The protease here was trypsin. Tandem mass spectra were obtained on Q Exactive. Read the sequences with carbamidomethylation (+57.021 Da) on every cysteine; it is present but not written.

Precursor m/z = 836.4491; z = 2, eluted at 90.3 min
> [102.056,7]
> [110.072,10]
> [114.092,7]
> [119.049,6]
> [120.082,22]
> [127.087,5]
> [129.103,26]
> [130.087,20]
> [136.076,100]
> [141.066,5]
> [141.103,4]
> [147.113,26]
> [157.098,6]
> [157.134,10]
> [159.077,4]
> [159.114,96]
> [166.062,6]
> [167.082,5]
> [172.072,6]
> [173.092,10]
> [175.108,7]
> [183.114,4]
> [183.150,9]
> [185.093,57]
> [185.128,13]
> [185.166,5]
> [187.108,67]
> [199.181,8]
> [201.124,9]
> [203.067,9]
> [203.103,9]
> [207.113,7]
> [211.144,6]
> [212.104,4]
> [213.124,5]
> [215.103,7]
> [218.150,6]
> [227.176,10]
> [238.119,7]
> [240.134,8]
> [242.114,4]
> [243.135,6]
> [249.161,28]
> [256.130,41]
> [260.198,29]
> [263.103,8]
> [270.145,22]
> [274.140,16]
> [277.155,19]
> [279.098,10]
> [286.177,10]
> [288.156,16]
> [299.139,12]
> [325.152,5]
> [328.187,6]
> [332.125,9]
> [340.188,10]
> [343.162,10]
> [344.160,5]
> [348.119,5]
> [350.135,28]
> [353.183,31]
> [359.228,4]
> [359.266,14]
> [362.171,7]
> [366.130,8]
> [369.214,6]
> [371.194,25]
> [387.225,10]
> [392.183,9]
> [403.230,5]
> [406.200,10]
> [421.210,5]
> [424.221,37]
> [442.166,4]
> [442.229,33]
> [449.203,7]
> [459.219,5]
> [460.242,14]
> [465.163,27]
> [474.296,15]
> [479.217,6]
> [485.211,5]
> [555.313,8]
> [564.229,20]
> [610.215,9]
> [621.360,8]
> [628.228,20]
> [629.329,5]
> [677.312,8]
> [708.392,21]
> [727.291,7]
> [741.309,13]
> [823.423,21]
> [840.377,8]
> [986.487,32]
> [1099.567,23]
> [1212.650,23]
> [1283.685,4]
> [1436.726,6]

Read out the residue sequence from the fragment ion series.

The precursor is at m/z 836.4491, its charge is 2+, and its neutral mass is 1670.884 Da.

y ladder, starting at 19.018 for water plus a proton, read from the C-terminus:
y1 147.113: +128.095 = K
y2 260.198: +113.085 = L/I
y3 359.266: +99.068 = V
y4 474.296: +115.030 = D
y5 621.360: +147.064 = F
y6 708.392: +87.032 = S
y7 823.423: +115.031 = D
y8 986.487: +163.064 = Y
y9 1099.567: +113.080 = L/I
y10 1212.650: +113.083 = L/I
y11 1283.685: +71.035 = A
The gap from the last y ion to the whole peptide (MH+) is 388.21, which corresponds to an unassigned stretch

We read the b series from the N-terminus, starting from a proton (1.007):
b2 187.108: +186.101 = a gap that could be S + V
b3 288.156: +101.048 = T
b5 460.242: +172.086 = a gap that could be A + T

Between the cleavages of b 288.156 and y 1283.685, by the precursor mass: 101.06 = T

The steps fix <gap 186.101>TTALLYDSFDVLK, where a mass stands for residues that they leave open. Any L could be I.

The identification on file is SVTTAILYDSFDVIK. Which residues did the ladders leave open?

186.101 Da is SV, whose residues add up to 186.100.
Calculated mass 1670.877 Da; observed 1670.884 Da.

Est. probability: 99%
Identified fragments: 120.082 (imm(F)); 129.103 (y1-H2O); 130.087 (y1-NH3); 136.076 (imm(Y)); 147.113 (y1); 157.134 (AI-CO internal); 159.114 (a2); 173.092 (TA internal); 175.108 (TT-CO internal); 183.114 (VT-H2O internal); 185.093 (TT-H2O internal); 185.128 (AI internal); 187.108 (b2); 199.181 (IL-CO internal); 201.124 (VT internal); 203.067 (DS internal); 203.103 (TT internal); 215.103 (DV internal); 227.176 (IL internal); 249.161 (LY-CO internal); 256.130 (TTA-H2O internal); 260.198 (y2); 263.103 (FD internal); 270.145 (b3-H2O); 274.140 (TTA internal); 277.155 (LY internal); 279.098 (YD internal); 286.177 (TAI internal); 288.156 (b3); 328.187 (DVI internal); 332.125 (DSF-H2O internal); 348.119 (YDS-H2O internal); 350.135 (DSF internal); 359.266 (y3); 362.171 (FDV internal); 366.130 (YDS internal); 371.194 (b4-H2O); 387.225 (TTAI internal); 392.183 (LYD internal); 442.229 (b5-H2O); 449.203 (SFDV internal); 460.242 (b5); 465.163 (DSFD internal); 474.296 (y4); 479.217 (LYDS internal); 555.313 (b6-H2O); 621.360 (y5); 708.392 (y6); 823.423 (y7); 986.487 (y8); 1099.567 (y9); 1212.650 (y10); 1283.685 (y11)